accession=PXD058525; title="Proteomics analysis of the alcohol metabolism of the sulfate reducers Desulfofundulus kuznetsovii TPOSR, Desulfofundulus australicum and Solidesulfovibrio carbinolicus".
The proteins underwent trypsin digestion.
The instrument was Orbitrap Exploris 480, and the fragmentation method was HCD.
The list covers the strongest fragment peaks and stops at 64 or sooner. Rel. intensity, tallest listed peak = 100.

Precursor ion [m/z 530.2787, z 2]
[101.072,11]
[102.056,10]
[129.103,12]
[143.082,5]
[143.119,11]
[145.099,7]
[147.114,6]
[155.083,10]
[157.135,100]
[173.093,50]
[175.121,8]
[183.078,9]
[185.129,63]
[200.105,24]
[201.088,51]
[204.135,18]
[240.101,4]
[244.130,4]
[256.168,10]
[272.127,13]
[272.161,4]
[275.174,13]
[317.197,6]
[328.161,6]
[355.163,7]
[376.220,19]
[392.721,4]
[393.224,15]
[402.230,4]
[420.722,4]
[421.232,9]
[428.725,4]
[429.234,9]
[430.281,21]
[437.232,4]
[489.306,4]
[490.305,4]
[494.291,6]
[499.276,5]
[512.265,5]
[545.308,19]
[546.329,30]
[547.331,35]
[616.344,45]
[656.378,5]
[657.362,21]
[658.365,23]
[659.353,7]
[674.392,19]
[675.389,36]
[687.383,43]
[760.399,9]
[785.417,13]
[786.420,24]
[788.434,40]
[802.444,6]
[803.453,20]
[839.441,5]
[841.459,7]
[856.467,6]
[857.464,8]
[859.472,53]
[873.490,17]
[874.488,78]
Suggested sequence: AEATAADIAAR
P(correct): 99%
Other contenders: none
Monoisotopic mass: 1058.5356 Da
Error: +6.8 ppm
Share of listed intensity explained: 34%
Bond coverage: 8 of 10
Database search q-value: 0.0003
Labelled peaks: E immonium = 102.056, a2 = 173.093, y1 = 175.121, b2-18 = 183.078, b2 = 201.088, a3 = 244.130, b3 = 272.127, y3 = 317.197, b4-18 = 355.163, y9-18^2 = 421.232, y4 = 430.281, y5 = 545.308, y6 = 616.344, y7 = 687.383, y8 = 788.434, y9-18 = 841.459, y9 = 859.472
Probable co-eluting peptide: ALAQQGLTAGK/2 at m/z 529.31, with y1 = 147.114, b2 = 185.129, y2 = 204.135, b3 = 256.168, y3 = 275.174, y4 = 376.220, y5 = 489.306, y6 = 546.329, y7 = 674.392, y8 = 802.444, y9 = 873.490